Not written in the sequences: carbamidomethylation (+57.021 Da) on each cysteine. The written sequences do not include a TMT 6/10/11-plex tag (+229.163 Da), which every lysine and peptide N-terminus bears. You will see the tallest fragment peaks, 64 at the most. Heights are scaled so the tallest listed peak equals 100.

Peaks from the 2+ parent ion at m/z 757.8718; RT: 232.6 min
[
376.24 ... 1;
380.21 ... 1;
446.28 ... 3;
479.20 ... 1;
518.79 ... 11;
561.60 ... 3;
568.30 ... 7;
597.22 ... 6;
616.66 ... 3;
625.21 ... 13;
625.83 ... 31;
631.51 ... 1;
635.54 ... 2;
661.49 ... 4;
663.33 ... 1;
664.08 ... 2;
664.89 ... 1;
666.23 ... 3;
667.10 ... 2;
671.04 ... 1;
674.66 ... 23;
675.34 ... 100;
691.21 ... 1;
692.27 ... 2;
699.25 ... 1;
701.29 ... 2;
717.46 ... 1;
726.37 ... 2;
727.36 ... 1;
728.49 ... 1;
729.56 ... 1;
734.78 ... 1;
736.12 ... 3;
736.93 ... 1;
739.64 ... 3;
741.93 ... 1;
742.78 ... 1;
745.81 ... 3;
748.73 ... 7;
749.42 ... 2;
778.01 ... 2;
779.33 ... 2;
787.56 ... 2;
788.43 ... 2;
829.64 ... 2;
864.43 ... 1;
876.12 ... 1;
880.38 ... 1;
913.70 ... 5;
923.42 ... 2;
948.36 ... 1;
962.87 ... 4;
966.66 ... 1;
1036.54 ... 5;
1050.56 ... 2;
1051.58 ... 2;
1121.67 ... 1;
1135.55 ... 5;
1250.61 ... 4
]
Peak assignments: 779.33 is b4+ | 923.42 is b6+ +SG | 1036.54 is b7+ +I | 1135.55 is b8+ +V | 1250.61 is b9+ +D
Sequence: WM[Oxidation]SESGIVDVF
Posterior probability: 0.85
Other candidates: other (prob. 0.15)
Mods: oxidation on M2 | Precursor mass error: -2.3 ppm | Cleavages seen: 5 of 10 | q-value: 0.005 | Precursor neutral mass: 1513.729 Da | Residues the ladder does not order: W1-E4, S5-G6, V10-F11

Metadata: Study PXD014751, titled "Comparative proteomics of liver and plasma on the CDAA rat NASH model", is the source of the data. Species sampled: Rattus norvegicus. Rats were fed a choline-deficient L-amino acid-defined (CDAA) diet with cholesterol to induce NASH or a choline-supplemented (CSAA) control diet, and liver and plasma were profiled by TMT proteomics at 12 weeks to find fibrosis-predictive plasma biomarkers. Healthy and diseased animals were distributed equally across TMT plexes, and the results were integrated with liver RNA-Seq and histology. Sample conditions: strain: Han Wistar (RjHan:WI); time: 12 weeks on diet; diet: CDAA and CSAA animals mixed in one TMT plex. Digestion of the proteins employed trypsin. Fragmentation by CID; spectra measured on Orbitrap Fusion Lumos. Expect fragment mass errors of up to 0.5 m/z.